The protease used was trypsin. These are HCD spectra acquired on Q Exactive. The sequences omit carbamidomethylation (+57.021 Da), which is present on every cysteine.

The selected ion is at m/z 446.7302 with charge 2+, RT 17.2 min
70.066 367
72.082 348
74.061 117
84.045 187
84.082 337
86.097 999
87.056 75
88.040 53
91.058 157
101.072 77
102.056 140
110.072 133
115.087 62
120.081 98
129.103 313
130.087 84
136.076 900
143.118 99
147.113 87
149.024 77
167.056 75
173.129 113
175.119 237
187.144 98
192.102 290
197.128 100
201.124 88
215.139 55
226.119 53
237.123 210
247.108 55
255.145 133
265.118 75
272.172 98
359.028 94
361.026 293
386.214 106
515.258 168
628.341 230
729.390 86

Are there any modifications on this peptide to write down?
Negative.

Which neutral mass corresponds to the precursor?
First m/z − 1.00728, then × 2: 891.446 Da.

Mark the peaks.
175.119 is y(1) | 272.172 is y(2) | 386.214 is y(3) | 515.258 is y(4) | 628.341 is y(5) | 729.390 is y(6) | 265.118 is b(2) | 255.145 is y(2)-NH3 | 247.108 is b(2)-H2O | 237.123 is a(2) | 187.144 is int TI-CO | 197.128 is int TI-H2O | 215.139 is int TI | 70.066 is imm(P) | 74.061 is imm(T) | 84.045 is imm(E-H2O) | 86.097 is imm(L/I) | 87.056 is imm(N) | 102.056 is imm(E) | 136.076 is imm(Y)

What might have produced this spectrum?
{"YTIENPR": 0.99}